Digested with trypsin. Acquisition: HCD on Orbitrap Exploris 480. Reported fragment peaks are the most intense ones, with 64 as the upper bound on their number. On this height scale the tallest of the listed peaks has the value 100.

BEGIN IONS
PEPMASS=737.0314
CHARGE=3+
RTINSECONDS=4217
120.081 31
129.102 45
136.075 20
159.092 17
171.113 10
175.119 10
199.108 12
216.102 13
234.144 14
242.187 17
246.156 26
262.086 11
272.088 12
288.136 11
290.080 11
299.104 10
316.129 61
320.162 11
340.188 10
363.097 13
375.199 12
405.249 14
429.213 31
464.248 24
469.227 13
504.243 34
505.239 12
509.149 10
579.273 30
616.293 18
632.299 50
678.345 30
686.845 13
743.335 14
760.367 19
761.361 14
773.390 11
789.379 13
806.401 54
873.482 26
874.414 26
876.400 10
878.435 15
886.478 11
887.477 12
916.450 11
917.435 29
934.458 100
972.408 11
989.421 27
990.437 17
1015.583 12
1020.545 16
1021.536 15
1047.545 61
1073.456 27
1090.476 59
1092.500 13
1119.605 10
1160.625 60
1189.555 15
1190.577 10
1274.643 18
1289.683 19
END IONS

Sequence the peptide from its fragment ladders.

With m/z 737.0314 and charge 3+, the precursor has a neutral mass of 2208.072 Da.

Here is the y series, read from the C-terminus and starting from water plus a proton (19.018):
y1 175.119: +156.101 = R
y2 246.156: +71.037 = A
y3 375.199: +129.043 = E
y4 504.243: +129.044 = E
y5 632.299: +128.056 = Q
y6 760.367: +128.068 = Q
y7 874.414: +114.047 = N
y8 989.421: +115.007 = D
y9 1090.476: +101.055 = T
y10 1189.555: +99.079 = V
Beyond the last y ion, up to the whole peptide (MH+): 1019.52 = unidentified residues

In the b series, reading runs from the N-terminus and begins at a proton (1.007):
b2 242.187: +241.180 = a mass that would fit K + L/I
b3 405.249: +163.062 = Y
b(n) 873.482: +468.233 = unidentified residues
b(n) 1020.545: +147.063 = F
b(n) 1119.605: +99.060 = V

From these steps alone: <gap 241.180>Y<gap 468.233>FVTDNQQEEAR.

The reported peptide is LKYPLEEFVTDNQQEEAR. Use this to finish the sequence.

241.180 = LK (calculated 241.179)
468.233 = PLEE (calculated 468.222)
Peptide mass: 2208.070 Da (calculated).

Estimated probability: 99%
Annotated peaks: y1 (175.119), y2 (246.156), y3 (375.199), y4 (504.243), y5 (632.299), y6 (760.367), y7 (874.414), y8 (989.421), y9 (1090.476), y10 (1189.555), b2 (242.187), b3 (405.249), b7 (873.482), b8 (1020.545), b9 (1119.605), y6-NH3 (743.335), y8-NH3 (972.408), y9-NH3 (1073.456), int(PLE) (340.188), int(PLEE) (469.227), immonium F (120.081), immonium Y (136.075)